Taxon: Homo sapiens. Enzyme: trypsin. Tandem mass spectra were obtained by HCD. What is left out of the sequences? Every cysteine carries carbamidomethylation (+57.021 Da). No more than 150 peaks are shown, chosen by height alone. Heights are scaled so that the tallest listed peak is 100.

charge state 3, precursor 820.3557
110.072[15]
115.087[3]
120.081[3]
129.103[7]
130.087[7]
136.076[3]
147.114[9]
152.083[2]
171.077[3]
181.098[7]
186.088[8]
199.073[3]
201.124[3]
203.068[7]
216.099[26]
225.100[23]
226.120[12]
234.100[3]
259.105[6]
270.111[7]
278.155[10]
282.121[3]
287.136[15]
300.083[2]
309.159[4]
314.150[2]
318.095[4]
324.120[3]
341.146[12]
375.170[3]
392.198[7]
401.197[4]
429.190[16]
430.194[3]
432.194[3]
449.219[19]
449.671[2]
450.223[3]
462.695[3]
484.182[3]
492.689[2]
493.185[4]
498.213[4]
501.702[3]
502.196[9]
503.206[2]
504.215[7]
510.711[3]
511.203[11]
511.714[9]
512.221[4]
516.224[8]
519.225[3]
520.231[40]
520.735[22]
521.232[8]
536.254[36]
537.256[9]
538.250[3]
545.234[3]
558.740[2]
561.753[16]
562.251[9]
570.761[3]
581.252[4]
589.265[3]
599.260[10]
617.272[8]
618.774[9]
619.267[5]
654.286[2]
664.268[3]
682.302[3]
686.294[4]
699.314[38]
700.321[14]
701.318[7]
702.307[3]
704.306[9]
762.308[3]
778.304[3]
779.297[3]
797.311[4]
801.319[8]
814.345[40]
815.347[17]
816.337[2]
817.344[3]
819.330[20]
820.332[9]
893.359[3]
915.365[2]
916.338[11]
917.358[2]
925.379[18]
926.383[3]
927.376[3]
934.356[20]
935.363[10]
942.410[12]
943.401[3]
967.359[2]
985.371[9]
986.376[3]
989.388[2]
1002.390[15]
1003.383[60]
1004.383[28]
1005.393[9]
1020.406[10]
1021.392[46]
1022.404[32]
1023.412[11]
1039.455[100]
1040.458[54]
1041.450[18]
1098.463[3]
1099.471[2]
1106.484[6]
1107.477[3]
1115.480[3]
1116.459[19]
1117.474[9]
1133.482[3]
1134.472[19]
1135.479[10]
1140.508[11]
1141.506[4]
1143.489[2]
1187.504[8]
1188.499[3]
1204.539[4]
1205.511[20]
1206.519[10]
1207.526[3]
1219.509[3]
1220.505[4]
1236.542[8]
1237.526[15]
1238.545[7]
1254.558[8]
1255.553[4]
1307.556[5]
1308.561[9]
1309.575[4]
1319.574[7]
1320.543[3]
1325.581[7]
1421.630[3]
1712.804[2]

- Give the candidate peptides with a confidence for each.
  HSGFSTSDN[Deamidated]SIANTPQDYSGNMK
Estimated probability: 99%

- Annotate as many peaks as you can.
  y9 (1039.455), b10-H2O (1003.383), y9 isotope (1040.458), b10 (1021.392), y7 (814.345), y9++ (520.231), y6 (699.314), y5 (536.254), b10 isotope (1022.404), b10-H2O isotope (1004.383), internal NT (216.099), b2 (225.100), y9++ isotope (520.735), b9 (934.356), b12 (1205.511), b11-H2O (1116.459), b11 (1134.472), y4 (449.219), y8-NH3 (925.379), y7 isotope (815.347), y10-H2O++ (561.753), b4 (429.190), y11-NH3 (1237.526), immonium H (110.072), internal ANT (287.136), y6 isotope (700.321), y8 (942.410), internal PQ (226.120), internal PQD (341.146), b9-H2O (916.338), b10 2nd isotope (1023.412), b10++ (511.203), y10 (1140.508), b12 isotope (1206.519), b11 isotope (1135.479), y2 (278.155), b6-H2O (599.260), b9 isotope (935.363), y9-NH3++ (511.714), b7 (704.306), b10-H2O++ (502.196), y1 (147.114), y11-H2O++ (618.774), b10-H2O 2nd isotope (1005.393), y5 isotope (537.256), y12-NH3 (1308.561), y10-H2O++ isotope (562.251), b6 (617.272), y11 (1254.558), internal AN (186.088), b5 (516.224), b8-H2O (801.319), y9++ 2nd isotope (521.232), y11-H2O (1236.542), b12-H2O (1187.504), y3 (392.198), b13 (1319.574), internal SD (203.068), y12 (1325.581), y6 2nd isotope (701.318), internal PQDY (504.215), y1-NH3 (130.087), y1-H2O (129.103), internal SGN (259.105), a11 (1106.484), y11-NH3++ (619.267), y12-H2O (1307.556), a4 (401.197), b7-H2O (686.294), b5-H2O (498.213), y12-NH3 isotope (1309.575), y7-NH3 (797.311), internal SDN[Deamidated] (318.095), y10 isotope (1141.506), y11 isotope (1255.553), b12 2nd isotope (1207.526), y5-NH3 (519.225), y8-NH3 isotope (926.383), y3-NH3 (375.170), y4-NH3 (432.194), y4 isotope (450.223), immonium F (120.081), b4 isotope (430.194), immonium Y (136.076), b12-H2O isotope (1188.499), y8-H2O++ (462.695), internal SI (201.124), y10++ (570.761), b3 (282.121), y13-NH3 (1421.630), internal SDN[Deamidated]-H2O (300.083), b11-H2O++ (558.740), y12-H2O++ (654.286)

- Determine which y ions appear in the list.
  y1, y2, y3, y4, y5, y6, y7, y8, y9, y10, y11 and y12.

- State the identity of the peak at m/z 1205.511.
  The m/z 1205.511 peak is b12, meaning the first 12 residues (HSGFSTSDNSIA), charge 1+.